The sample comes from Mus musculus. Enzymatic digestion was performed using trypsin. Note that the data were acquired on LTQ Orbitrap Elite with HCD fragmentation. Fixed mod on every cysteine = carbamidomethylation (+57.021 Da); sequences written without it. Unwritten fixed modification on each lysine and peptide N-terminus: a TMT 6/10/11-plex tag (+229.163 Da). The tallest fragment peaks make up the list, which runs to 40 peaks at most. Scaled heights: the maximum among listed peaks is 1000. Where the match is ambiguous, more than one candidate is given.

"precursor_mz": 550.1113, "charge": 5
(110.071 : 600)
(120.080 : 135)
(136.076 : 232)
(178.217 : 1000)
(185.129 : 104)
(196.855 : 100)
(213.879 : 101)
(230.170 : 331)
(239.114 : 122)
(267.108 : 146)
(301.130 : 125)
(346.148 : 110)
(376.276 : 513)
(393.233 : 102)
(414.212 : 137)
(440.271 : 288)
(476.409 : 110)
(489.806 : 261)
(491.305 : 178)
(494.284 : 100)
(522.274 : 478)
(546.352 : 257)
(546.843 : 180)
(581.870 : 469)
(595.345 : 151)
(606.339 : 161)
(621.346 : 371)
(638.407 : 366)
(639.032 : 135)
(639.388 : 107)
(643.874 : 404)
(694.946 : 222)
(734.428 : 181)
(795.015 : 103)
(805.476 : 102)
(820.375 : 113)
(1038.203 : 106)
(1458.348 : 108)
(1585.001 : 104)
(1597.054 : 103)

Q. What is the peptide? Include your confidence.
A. KYEVLALLYHEPPEDDK
How sure: secure

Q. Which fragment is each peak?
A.
- 110.071: immonium H
- 376.276: y1
- 581.870: b6^2
- 638.407: b7^2
- 230.170: cleaved tag
- 440.271: b3^2
- 489.806: b4^2
- 546.352: b5^2
- 136.076: immonium Y
- 694.946: b8^2
- 491.305: y2
- 606.339: y3
- 267.108: internal-HE
- 414.212: internal-LYH
- 639.032: b12^3
- 301.130: internal-YH
- 239.114: internal-HE-28
- 185.129: internal-LA

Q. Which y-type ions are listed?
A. y1, y2 and y3.

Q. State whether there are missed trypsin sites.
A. The count is 1, after K1.

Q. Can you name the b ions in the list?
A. b3, b4, b5, b6, b7, b8 and b12.

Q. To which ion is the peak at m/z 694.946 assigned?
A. The signal at m/z 694.946 corresponds to b8^2, namely the first 8 residues (KYEVLALL), charge 2+.